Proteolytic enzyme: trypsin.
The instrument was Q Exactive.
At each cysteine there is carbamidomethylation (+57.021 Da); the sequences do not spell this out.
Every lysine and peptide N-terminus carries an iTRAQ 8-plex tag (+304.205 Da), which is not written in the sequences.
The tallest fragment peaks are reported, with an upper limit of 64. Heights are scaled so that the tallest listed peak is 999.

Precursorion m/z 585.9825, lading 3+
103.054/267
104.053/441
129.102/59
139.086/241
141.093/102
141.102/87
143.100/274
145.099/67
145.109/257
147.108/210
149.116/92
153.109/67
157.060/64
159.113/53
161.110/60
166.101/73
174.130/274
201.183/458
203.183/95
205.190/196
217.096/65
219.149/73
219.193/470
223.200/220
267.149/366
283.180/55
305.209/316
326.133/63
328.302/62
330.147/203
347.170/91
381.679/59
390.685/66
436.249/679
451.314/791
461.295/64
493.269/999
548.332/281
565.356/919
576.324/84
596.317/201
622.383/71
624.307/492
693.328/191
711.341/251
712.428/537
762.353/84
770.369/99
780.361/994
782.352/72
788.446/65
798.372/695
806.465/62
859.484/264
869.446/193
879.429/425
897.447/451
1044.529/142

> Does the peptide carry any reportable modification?
Nope.

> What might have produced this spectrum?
{"MGMSSVFFNK": "99%"}

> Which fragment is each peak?
| m/z | ion |
|---|---|
| 493.269 | b2 |
| 780.361 | b5-H2O |
| 565.356 | y2 |
| 451.314 | y1 |
| 798.372 | b5 |
| 436.249 | b1 |
| 712.428 | y3 |
| 624.307 | b3 |
| 897.447 | b6 |
| 104.053 | M immonium |
| 879.429 | b6-H2O |
| 305.209 | tag ion |
| 548.332 | y2-NH3 |
| 859.484 | y4 |
| 711.341 | b4 |
| 596.317 | a3 |
| 869.446 | a6 |
| 693.328 | b4-H2O |
| 283.180 | y2++ |